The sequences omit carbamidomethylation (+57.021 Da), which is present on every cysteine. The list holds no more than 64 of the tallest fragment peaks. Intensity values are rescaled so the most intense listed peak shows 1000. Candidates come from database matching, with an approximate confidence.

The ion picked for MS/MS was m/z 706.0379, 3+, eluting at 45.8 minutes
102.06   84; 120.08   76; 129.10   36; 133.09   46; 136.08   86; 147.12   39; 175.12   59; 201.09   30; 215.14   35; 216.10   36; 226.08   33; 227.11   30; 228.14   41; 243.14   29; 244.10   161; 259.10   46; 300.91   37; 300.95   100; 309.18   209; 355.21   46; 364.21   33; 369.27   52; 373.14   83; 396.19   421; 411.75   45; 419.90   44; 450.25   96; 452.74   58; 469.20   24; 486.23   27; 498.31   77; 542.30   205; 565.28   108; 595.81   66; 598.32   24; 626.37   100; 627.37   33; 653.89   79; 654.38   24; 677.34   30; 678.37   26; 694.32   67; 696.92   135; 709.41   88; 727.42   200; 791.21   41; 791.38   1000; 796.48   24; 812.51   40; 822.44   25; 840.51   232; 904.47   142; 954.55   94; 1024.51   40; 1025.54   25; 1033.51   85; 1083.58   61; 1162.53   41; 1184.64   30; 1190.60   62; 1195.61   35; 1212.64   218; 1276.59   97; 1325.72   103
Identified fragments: 175.12 is y1 +R, 450.25 is y3 +FQ, 565.28 is y4 +D, 694.32 is y5 +E, 791.38 is y6 +P, 396.19 is y6++, 904.47 is y7 +L, 452.74 is y7++, 1033.51 is y8 +E, 1162.53 is y9 +E, 1276.59 is y10 +N, 369.27 is b3 +RVI, 498.31 is b4 +E, 626.37 is b5 +Q, 727.42 is b6 +T, 364.21 is b6++, 840.51 is b7 +I, 954.55 is b8 +N, 1083.58 is b9 +E, 542.30 is b9++, 1212.64 is b10 +E, 1325.72 is b11 +L, 709.41 is b6-H2O, 355.21 is b6-H2O++, 411.75 is b7-H2O++, 1195.61 is b10-NH3, 598.32 is b10-NH3++, 812.51 is a7, 1184.64 is a10, 215.14 is internal TI, 216.10 is internal NE-CO, 226.08 is internal NE-H2O, 227.11 is internal PE, 228.14 is internal IN, 243.14 is internal IE, 244.10 is internal NE, 259.10 is internal EE, 373.14 is internal NEE, 486.23 is internal INEE, 102.06 is immonium E, 120.08 is immonium F
Suggested sequence: RVIEQTINEELPEDFQR
Confidence in the match: 0.99
Modified residues: none | Elemental formula: C91H146N26O32 | Calculated monoisotopic mass: 2115.0596 Da | Precursor error: +15.2 ppm | Share of listed intensity explained: 78% | Bond coverage: 13 of 16 | Protein: Acetyl-coenzyme A carboxylase carboxyl transferase subunit beta (accD, A0AAW8REC1) | Residues: 235-251 | Protein's organism: Carnobacterium divergens | Observed mass: 2115.092 Da

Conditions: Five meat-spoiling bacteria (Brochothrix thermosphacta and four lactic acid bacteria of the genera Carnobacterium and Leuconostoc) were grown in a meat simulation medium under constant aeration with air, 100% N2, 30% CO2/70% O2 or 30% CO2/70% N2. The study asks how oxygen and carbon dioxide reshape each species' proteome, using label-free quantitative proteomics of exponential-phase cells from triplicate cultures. Conditions of this sample: material: bacterial cells; medium: meat simulation medium; time: exponential growth phase. The peptides result from digestion with trypsin. The instrument in this experiment was Q Exactive HF-X; ions were fragmented by HCD.